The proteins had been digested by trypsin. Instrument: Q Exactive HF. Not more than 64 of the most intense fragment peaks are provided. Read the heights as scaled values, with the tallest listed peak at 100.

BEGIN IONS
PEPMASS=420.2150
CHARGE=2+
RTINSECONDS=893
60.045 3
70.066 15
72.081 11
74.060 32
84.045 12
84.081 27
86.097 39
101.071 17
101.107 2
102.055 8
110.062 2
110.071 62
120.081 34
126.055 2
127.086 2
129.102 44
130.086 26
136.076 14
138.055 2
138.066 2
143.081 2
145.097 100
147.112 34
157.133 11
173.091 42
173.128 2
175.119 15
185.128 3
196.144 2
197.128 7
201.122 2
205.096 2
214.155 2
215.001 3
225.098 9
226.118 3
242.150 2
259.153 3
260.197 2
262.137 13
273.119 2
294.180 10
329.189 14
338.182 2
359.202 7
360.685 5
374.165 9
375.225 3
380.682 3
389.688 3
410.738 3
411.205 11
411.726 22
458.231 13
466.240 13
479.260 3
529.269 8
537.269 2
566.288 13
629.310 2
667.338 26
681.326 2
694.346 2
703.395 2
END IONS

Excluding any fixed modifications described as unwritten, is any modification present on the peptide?
No.

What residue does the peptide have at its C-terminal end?
Lysine [K].

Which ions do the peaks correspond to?
147.112 y1 +K, 294.180 y2 +F, 479.260 y4 +NA, 566.288 y5 +S, 667.338 y6 +T, 173.091 b2 +TA, 129.102 y1-H2O, 130.086 y1-NH3, 360.685 y7-H2O++, 74.060 a1, 145.097 a2, 411.205 prec-H2O++, 273.119 internal SNA, 374.165 internal ATSN, 60.045 immonium S, 84.081 immonium K-NH3, 101.107 immonium K, 120.081 immonium F

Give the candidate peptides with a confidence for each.
1. TATSNAFK [secure, 99%]
Likely co-fragmented peptide: HSLQIDK (2+, m/z 420.73): 225.098 b2, 262.137 y2, 338.182 b3, 375.225 y3, 466.240 b4, 694.346 b6, 703.395 y6